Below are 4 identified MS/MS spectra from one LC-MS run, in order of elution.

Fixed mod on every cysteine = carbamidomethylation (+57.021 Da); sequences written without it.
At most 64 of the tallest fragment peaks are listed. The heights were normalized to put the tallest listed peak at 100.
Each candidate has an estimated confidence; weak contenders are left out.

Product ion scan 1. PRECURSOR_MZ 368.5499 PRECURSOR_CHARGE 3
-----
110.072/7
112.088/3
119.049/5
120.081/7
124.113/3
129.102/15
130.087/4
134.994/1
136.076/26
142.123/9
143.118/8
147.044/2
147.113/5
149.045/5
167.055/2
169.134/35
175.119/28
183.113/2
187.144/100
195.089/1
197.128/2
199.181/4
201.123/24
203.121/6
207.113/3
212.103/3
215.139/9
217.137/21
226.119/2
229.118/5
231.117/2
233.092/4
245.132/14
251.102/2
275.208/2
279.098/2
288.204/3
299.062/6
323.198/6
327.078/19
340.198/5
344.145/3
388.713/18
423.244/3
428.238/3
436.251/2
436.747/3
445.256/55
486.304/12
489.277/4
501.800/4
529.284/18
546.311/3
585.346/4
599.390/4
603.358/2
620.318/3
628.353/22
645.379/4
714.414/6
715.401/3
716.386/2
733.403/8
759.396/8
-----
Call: TILMVTNRR (prob. 0.98)
Precursor error: -0.2 ppm
Backbone bonds with an ion: 6 of 8
Protein: Intermembrane lipid transfer protein VPS13C (VPS13C, Q709C8)
Annotation:
175.119: y1
546.311: y4
645.379: y5
388.713: y6^2+
501.800: y8^2+
215.139: b2
428.238: y3-NH3
529.284: y4-NH3
628.353: y5-NH3
759.396: y6-NH3
436.251: y7-H2O^2+
436.747: y7-NH3^2+
197.128: b2-H2O
187.144: a2
183.113: int(VT-H2O)
201.123: int(VT)
203.121: int(MV-CO)
217.137: int(LM-CO)
231.117: int(MV)
245.132: int(LM)
112.088: R-NH3 immonium

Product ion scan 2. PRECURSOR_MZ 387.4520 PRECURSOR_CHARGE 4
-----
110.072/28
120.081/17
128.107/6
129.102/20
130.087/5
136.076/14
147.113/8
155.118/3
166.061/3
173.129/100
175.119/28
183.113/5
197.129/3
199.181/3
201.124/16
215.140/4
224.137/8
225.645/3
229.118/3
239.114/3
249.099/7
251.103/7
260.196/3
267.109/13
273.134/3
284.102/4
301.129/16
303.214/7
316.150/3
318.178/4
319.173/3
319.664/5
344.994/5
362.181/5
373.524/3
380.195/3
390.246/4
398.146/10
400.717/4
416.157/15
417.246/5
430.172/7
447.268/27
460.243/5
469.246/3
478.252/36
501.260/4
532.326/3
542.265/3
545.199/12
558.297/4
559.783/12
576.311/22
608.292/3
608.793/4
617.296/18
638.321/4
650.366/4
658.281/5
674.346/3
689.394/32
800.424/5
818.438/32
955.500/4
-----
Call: ISLDYHEIEGSKR (prob. 0.99)
Precursor error: +0.1 ppm
Backbone bonds with an ion: 11 of 12
Protein: Intermembrane lipid transfer protein VPS13C (VPS13C, Q709C8)
Annotation:
175.119: y1
303.214: y2
390.246: y3
447.268: y4
224.137: y4^2+
576.311: y5
689.394: y6
818.438: y7
955.500: y8
478.252: y8^2+
319.173: y8^3+
559.783: y9^2+
373.524: y9^3+
617.296: y10^2+
201.124: b2
558.297: y5-H2O
800.424: y7-H2O
400.717: y7-H2O^2+
469.246: y8-H2O^2+
608.292: y10-H2O^2+
183.113: b2-H2O
173.129: a2
229.118: int(LD)
239.114: int(HE-CO)
249.099: int(HE-H2O)
267.109: int(HE)
273.134: int(YH-CO)
301.129: int(YH)
316.150: int(SLD)
362.181: int(HEI-H2O)
380.195: int(HEI)
416.157: int(DYH)
430.172: int(YHE)
545.199: int(DYHE)
110.072: H immonium
136.076: Y immonium
608.793: y10-H2O^2+ iso1

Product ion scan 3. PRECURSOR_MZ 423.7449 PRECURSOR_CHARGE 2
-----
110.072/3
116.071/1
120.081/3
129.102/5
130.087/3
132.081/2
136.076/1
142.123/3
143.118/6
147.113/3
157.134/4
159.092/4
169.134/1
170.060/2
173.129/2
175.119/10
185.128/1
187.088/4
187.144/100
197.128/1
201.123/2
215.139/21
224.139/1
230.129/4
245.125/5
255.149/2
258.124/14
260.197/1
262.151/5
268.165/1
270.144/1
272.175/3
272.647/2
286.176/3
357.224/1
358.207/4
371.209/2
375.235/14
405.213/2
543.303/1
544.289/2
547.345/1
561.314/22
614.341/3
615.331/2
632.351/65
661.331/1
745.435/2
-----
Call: TLAWISR (prob. 0.99)
Precursor error: -0.8 ppm
Backbone bonds with an ion: 6 of 6
Protein: Galectin-12 (LGALS12, Q96DT0)
Annotation:
175.119: y1
262.151: y2
375.235: y3
561.314: y4
632.351: y5
745.435: y6
215.139: b2
286.176: b3
245.125: y2-NH3
357.224: y3-H2O
358.207: y3-NH3
543.303: y4-H2O
544.289: y4-NH3
272.647: y4-NH3^2+
614.341: y5-H2O
615.331: y5-NH3
197.128: b2-H2O
268.165: b3-H2O
187.144: a2
157.134: int(LA-CO)
173.129: int(IS-CO)
185.128: int(LA)
201.123: int(IS)
230.129: int(AW-CO)
258.124: int(AW)
371.209: int(LAW)
159.092: W immonium

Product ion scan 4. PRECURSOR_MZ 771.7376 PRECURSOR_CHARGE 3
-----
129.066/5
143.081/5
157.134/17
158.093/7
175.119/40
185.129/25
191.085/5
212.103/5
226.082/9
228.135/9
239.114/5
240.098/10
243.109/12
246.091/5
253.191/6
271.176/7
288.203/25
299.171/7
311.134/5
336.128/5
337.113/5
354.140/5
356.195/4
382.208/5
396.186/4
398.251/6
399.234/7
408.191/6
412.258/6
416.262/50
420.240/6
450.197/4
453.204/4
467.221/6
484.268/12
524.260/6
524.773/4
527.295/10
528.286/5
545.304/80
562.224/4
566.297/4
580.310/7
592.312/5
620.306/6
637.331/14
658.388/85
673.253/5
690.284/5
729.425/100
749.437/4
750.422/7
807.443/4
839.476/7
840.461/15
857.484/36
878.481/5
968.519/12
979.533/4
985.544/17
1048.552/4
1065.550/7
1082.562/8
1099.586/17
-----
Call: LALNGQGLGATSMNQQALEQLR (prob. 0.99)
Precursor error: +0.1 ppm
Backbone bonds with an ion: 11 of 21
Protein: Galectin-12 (LGALS12, Q96DT0)
Annotation:
175.119: y1
288.203: y2
416.262: y3
545.304: y4
658.388: y5
729.425: y6
857.484: y7
985.544: y8
1099.586: y9
185.129: b2
412.258: b4
158.093: y1-NH3
271.176: y2-NH3
398.251: y3-H2O
399.234: y3-NH3
527.295: y4-H2O
839.476: y7-H2O
840.461: y7-NH3
420.240: y7-H2O^2+
968.519: y8-NH3
484.268: y8-H2O^2+
1082.562: y9-NH3
580.310: b6-NH3
637.331: b7-NH3
749.437: b8-H2O
750.422: b8-NH3
807.443: b9-NH3
878.481: b10-NH3
157.134: a2
129.066: int(GA)
228.135: int(LN)
243.109: int(NQ)
246.091: int(MN)
299.171: int(ALN)
356.195: int(ALNG)

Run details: This one is from Homo sapiens. Enzyme: trypsin. Fragmentation mode: HCD.